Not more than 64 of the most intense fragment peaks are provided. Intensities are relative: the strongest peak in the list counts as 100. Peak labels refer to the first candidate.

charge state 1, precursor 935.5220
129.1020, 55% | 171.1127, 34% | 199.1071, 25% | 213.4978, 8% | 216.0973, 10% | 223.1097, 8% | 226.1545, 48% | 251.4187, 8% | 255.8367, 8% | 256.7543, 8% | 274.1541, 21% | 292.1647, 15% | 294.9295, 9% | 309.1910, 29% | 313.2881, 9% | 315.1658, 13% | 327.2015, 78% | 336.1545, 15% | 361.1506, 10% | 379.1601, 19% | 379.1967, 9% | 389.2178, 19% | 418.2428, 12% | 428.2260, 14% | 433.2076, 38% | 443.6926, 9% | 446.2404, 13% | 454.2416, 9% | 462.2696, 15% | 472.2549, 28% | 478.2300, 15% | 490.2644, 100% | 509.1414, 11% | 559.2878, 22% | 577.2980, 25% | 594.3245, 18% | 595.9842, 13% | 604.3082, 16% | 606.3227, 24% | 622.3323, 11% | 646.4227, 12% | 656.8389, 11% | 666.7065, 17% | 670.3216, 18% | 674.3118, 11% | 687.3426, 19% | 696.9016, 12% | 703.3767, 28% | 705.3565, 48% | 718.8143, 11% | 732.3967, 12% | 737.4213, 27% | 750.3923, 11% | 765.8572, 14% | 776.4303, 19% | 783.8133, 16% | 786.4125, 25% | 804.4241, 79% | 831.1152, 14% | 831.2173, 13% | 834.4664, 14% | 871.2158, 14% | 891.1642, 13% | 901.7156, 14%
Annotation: 737.4213 y6, 834.4664 y7 +P, 199.1071 b2 +TP, 327.2015 b3 +K, 490.2644 b4 +Y, 577.2980 b5 +S, 705.3565 b6 +Q, 804.4241 b7 +V, 472.2549 b4-H2O, 559.2878 b5-H2O, 687.3426 b6-H2O, 786.4125 b7-H2O, 171.1127 a2, 462.2696 a4, 776.4303 a7, 315.1658 internal SQV, 361.1506 internal YSQ-H2O, 379.1601 internal YSQ, 379.1967 internal KYS, 389.2178 internal PKY, 478.2300 internal YSQV, 604.3082 internal PKYSQ, 703.3767 internal PKYSQV
Matches:
1. TPKYSQVL: very high, 99%
Mods: none
Chemical formula: C43H70N10O13
Calculated mass: 934.5124 Da
Precursor mass error: +2.5 ppm
Backbone bonds with an ion: 7 of 7
Protein match: DNA repair protein XRCC1 (XRCC1, P18887)
Species: Homo sapiens

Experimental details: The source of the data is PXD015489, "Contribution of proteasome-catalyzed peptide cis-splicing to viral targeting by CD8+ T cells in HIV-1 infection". Sample origin: Homo sapiens. Was there a digestion step? No, the peptides were measured without protease treatment. MS instrument: Orbitrap Fusion Lumos.